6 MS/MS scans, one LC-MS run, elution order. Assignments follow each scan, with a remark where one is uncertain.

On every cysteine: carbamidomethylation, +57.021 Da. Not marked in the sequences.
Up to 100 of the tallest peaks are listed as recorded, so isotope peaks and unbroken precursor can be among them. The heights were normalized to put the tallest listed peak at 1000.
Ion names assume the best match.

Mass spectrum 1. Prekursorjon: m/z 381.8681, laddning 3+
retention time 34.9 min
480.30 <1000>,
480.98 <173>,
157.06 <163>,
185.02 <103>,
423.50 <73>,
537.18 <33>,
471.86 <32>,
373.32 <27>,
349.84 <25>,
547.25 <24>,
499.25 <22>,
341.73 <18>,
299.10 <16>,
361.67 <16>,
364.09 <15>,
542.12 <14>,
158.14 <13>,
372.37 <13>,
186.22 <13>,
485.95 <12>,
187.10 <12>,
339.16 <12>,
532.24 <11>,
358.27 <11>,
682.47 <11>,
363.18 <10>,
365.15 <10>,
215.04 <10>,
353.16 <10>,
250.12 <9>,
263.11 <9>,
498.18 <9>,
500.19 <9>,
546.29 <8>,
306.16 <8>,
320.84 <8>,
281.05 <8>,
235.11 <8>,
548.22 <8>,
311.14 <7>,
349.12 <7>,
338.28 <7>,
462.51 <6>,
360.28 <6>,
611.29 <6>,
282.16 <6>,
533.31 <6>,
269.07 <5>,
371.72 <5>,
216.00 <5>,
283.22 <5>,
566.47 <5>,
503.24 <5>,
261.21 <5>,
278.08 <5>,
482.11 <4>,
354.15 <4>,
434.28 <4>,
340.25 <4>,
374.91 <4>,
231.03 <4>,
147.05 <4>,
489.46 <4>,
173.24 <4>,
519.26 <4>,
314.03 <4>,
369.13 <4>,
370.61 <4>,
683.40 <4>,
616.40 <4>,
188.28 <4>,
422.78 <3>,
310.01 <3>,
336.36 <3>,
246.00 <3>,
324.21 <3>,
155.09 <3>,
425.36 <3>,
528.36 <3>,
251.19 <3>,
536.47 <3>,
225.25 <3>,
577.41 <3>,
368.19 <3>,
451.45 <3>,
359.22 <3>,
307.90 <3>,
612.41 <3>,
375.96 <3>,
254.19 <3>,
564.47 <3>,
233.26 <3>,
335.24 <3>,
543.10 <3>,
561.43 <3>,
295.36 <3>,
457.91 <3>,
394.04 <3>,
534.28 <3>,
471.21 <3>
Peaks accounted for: 480.30: y8²⁺, 157.06: a2 or y1-H2O, 185.02: b2, 423.50: y7²⁺, 537.18: y9²⁺
Sequence: AINYAIEHGR
Probability correct: 80%

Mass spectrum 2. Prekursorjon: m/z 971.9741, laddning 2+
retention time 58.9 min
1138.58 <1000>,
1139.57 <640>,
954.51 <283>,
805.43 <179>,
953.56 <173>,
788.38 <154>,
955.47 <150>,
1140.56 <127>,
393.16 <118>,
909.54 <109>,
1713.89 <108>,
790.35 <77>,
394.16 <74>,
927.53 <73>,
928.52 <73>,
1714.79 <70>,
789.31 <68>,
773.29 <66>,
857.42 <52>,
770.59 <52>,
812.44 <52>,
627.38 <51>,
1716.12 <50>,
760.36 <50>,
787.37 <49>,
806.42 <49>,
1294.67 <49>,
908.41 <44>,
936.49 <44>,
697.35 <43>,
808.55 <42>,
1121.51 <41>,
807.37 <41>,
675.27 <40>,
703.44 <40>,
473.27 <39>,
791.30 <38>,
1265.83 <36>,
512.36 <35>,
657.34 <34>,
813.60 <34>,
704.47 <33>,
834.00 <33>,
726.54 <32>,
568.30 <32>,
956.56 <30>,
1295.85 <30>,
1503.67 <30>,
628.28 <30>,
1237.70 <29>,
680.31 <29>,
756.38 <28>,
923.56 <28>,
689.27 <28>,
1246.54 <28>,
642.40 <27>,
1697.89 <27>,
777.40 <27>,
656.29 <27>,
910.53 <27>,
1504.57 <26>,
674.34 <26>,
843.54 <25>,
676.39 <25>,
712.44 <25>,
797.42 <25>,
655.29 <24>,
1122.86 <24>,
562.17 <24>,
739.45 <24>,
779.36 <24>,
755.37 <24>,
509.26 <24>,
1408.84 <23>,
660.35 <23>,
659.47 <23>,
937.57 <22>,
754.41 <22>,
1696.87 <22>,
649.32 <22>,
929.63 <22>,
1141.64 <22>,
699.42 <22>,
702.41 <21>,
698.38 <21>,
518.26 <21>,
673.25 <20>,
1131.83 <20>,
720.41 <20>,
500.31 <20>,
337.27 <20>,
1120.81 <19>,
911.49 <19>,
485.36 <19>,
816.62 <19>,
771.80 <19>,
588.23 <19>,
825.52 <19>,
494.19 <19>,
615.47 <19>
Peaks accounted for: 1138.58: y10, 1139.57: y10 M+1, 805.43: b7, 788.38: b7-NH3, 1713.89: b15, 1714.79: b15 M+1, 789.31: b7-NH3 M+1, 812.44: y7, 787.37: b7-H2O, 806.42: b7 M+1, 1294.67: y12, 697.35: y6, 1121.51: y10-NH3, 813.60: y7 M+1, 568.30: y5, 1295.85: y12 M+1, 1503.67: b13, 1237.70: y11, 680.31: y6-NH3, 923.56: y8-NH3, 689.27: b6-NH3, 1246.54: b11, 1697.89: b15-NH3 M+1, 777.40: a7, 1504.57: b13 M+1, 1408.84: y13, 1696.87: b15-NH3, 649.32: b5, 698.38: y6 M+1
Sequence: YLEENGVPTQDEKPIPN
Probability correct: 99%

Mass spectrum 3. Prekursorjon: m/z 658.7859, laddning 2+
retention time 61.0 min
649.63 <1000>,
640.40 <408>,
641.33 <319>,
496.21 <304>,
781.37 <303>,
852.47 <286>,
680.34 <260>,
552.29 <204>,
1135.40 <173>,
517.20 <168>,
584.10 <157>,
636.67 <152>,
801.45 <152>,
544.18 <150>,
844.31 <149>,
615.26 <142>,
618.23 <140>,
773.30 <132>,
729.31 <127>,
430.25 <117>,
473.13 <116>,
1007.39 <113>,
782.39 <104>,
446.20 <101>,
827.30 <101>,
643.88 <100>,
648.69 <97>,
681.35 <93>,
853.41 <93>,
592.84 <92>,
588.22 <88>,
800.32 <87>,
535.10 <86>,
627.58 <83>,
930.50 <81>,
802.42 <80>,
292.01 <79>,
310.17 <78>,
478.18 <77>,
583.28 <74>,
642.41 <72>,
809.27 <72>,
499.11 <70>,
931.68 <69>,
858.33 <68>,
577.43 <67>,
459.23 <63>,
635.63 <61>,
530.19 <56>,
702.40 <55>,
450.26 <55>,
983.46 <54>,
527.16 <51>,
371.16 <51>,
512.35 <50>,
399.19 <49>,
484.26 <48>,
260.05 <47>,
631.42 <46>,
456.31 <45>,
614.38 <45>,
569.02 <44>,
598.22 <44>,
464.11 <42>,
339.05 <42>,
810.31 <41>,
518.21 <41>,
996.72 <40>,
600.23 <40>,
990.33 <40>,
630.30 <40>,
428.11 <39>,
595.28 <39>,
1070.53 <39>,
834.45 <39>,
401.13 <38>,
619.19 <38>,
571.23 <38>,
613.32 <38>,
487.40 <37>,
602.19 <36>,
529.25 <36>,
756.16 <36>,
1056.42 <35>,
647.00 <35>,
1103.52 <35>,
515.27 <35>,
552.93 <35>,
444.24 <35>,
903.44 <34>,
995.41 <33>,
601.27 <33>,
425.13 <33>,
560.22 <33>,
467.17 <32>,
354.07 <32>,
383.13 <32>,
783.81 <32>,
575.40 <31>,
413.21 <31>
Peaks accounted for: 649.63: precursor-H2O²⁺, 1135.40: b10, 544.18: y4, 844.31: b8, 615.26: y5, 773.30: b7, 729.31: y6, 473.13: y3, 1007.39: b9, 827.30: b8-NH3, 588.22: b5, 310.17: y2, 858.33: y7, 459.23: b4, 527.16: y4-NH3, 598.22: y5-NH3, 990.33: b9-NH3, 756.16: b7-NH3, 560.22: a5
Sequence: SELEENAAYQY
Probability correct: 99%

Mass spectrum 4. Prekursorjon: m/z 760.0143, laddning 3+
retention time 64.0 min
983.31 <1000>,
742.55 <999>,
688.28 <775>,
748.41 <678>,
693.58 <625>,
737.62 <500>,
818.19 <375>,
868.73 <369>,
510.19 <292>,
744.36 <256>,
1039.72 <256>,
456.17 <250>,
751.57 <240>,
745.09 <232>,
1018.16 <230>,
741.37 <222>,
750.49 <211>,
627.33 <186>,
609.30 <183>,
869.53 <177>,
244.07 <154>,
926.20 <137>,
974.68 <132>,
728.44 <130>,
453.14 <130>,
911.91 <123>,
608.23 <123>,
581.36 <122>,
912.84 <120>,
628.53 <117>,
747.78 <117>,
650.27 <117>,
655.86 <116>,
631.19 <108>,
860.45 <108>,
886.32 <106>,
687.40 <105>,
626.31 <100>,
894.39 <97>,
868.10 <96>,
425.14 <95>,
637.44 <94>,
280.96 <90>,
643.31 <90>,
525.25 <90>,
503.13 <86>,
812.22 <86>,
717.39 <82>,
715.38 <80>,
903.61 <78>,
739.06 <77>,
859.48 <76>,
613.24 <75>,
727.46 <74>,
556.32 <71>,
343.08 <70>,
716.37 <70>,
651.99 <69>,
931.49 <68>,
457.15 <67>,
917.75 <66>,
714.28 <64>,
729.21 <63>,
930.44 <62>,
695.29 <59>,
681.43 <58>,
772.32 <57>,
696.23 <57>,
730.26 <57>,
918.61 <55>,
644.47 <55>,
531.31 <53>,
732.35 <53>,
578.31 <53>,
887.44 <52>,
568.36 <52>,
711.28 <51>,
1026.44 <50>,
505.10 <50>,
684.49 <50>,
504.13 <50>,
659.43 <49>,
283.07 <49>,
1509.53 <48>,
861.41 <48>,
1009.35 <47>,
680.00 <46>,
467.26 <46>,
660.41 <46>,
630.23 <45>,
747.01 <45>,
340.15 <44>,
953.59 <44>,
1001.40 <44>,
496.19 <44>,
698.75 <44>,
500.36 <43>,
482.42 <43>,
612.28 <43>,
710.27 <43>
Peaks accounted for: 983.31: y17²⁺, 688.28: y12²⁺, 693.58: y18³⁺, 818.19: y14²⁺, 868.73: y15²⁺, 1039.72: y18²⁺, 456.17: y4, 745.09: y13²⁺ or b13-H2O²⁺, 1018.16: b18²⁺, 244.07: y2, 926.20: y16²⁺, 911.91: b16²⁺, 655.86: y17³⁺, 626.31: b6-NH3, 643.31: b6, 525.25: b5-NH3, 717.39: y19³⁺, 859.48: y8, 457.15: y4 M+1, 710.27: b12²⁺
Sequence: EALNNTFITN[+0.9840]HYSSNDPDPK
Probability correct: 45%
Lower-ranked matches: EALNN[+0.9840]TFITNHYSSNDPDPK (25%); EALNNTFITNHYSSN[+0.9840]DPDPK (10%); EALN[+0.9840]NTFITNHYSSNDPDPK (10%)
These differ only in where the modification sits.

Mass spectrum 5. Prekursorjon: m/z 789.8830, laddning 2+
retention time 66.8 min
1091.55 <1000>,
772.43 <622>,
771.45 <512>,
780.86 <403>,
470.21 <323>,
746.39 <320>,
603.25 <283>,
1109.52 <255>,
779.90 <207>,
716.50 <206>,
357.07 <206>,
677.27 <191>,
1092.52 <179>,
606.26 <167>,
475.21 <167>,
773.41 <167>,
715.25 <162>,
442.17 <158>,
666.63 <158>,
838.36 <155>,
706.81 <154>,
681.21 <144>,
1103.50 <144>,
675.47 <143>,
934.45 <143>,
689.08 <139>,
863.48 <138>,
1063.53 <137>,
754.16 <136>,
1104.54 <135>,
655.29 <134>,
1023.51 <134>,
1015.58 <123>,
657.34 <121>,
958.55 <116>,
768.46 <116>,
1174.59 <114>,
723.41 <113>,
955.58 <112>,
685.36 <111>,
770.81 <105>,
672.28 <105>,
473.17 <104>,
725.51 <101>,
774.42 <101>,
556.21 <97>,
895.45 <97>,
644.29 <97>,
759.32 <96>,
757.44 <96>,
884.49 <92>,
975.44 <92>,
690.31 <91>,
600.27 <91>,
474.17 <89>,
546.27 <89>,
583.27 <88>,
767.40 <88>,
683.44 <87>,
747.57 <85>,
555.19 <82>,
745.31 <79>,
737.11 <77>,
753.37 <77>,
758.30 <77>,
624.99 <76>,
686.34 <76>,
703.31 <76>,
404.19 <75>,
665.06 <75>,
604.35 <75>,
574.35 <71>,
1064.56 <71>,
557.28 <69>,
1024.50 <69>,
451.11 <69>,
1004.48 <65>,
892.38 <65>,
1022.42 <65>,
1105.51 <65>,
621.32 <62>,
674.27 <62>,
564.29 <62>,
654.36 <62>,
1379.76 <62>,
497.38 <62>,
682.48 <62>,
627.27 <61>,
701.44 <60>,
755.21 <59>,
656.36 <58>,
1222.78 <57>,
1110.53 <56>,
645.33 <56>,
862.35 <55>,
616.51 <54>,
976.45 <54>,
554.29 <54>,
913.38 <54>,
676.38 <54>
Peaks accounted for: 603.25: y6, 716.50: y7, 357.07: b3, 475.21: y5, 715.25: b7, 1103.50: b10, 675.47: y13²⁺, 934.45: y9, 863.48: y8, 1063.53: y10, 1174.59: b11, 644.29: b6, 975.44: b9, 404.19: y4, 604.35: y6 M+1, 1064.56: y10 M+1, 627.27: b6-NH3, 862.35: b8, 976.45: b9 M+1
Sequence: DLQSAEAM[+15.9949]IQAGATR with an M+1 precursor
Probability correct: 99%

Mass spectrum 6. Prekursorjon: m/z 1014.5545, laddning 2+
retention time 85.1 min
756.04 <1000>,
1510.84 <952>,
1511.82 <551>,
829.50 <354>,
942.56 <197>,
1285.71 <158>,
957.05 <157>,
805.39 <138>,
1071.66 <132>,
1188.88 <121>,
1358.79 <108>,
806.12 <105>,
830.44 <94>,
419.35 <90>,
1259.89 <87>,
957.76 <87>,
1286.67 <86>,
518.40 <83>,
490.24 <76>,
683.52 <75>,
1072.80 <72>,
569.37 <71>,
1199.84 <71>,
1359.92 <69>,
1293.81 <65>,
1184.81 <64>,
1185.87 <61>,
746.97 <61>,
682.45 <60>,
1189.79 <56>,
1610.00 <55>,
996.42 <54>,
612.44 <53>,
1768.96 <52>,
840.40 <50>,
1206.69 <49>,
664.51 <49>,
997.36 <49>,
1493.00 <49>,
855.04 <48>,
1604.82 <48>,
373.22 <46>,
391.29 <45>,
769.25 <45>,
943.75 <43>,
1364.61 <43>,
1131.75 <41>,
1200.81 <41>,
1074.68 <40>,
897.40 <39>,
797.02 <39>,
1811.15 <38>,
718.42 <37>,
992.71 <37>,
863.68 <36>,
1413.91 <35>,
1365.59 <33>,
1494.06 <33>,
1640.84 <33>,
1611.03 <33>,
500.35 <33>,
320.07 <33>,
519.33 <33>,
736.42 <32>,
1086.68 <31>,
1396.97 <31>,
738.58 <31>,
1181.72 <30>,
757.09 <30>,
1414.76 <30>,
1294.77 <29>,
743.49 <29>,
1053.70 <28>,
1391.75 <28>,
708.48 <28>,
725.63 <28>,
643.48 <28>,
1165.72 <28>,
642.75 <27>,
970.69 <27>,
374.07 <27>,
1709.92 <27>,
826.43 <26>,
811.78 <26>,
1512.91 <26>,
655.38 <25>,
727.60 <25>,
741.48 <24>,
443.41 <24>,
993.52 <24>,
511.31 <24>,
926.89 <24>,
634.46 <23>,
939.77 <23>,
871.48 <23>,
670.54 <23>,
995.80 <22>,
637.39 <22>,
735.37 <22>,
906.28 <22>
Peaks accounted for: 756.04: y14²⁺, 1510.84: y14, 1511.82: y14 M+1, 829.50: y8, 942.56: y9, 1285.71: y12, 957.05: y18²⁺, 805.39: y15²⁺, 1071.66: y10, 830.44: y8 M+1, 419.35: b4, 1286.67: y12 M+1, 518.40: b5, 490.24: a5, 1072.80: y10 M+1, 1199.84: b11, 1184.81: y11, 1610.00: y15, 1493.00: y14-H2O, 391.29: a4, 943.75: y9 M+1, 1200.81: b11 M+1, 1811.15: b17, 1413.91: y13, 1494.06: y14-H2O M+1, 1640.84: b15, 1611.03: y15 M+1, 500.35: b5-H2O, 320.07: b3, 519.33: b5 M+1, 1086.68: b10, 1181.72: b11-H2O, 1414.76: y13 M+1, 743.49: b7, 1053.70: y10-H2O, 826.43: b8-H2O
Sequence: N[+0.9840]GFVVPQTLELPKTDAVAK
Probability correct: 99%

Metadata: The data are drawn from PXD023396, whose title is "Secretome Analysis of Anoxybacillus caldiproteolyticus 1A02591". This one is from Thermaerobacillus caldiproteolyticus. Secreted proteases of a thermophilic deep-sea hydrothermal vent bacterium were surveyed to understand its role in organic nitrogen degradation. The strain was grown in casein medium and the culture supernatant proteome was analysed in a single run. Sample details: strain: 1A02591; material: culture supernatant (secretome); medium: casein medium (0.3% casein, 0.2% yeast extract, artificial seawater, pH 7.5); time: 12 h growth at 55°C; extract: TCA/acetone precipitated proteins, trypsin digest; genome: JAEILW000000000. Digestion enzyme: trypsin. Mass spectrometer LTQ Orbitrap Elite, fragmentation CID. MS2 resolution: low (0.5 m/z tolerance).